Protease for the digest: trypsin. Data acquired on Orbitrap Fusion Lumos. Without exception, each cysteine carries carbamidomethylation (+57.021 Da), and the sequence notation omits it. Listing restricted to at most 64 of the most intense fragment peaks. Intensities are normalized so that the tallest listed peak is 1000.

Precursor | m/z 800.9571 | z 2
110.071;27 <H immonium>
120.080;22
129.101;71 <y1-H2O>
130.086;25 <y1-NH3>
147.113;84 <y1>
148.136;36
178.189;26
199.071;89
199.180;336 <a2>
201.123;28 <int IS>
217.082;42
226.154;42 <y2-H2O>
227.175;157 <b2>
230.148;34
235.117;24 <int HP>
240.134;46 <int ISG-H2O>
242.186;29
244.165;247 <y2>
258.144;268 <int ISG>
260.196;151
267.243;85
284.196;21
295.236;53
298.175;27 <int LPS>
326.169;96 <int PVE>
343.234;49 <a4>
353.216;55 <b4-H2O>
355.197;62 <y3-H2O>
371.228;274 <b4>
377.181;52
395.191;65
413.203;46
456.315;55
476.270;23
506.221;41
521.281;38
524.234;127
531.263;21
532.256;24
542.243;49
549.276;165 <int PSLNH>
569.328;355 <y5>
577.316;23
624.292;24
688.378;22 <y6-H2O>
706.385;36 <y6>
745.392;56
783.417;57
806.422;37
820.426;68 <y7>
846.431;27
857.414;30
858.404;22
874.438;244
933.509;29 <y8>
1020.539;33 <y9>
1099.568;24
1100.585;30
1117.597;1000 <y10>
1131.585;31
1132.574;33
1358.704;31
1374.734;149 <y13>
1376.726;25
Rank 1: LISGLPSLNHPVEPK
Match confidence: 98%
Alternative assignments: n/a
Modified residues: none
Monoisotopic mass: 1599.8984 Da
Error: +0.8 ppm
Intensity explained: 67%
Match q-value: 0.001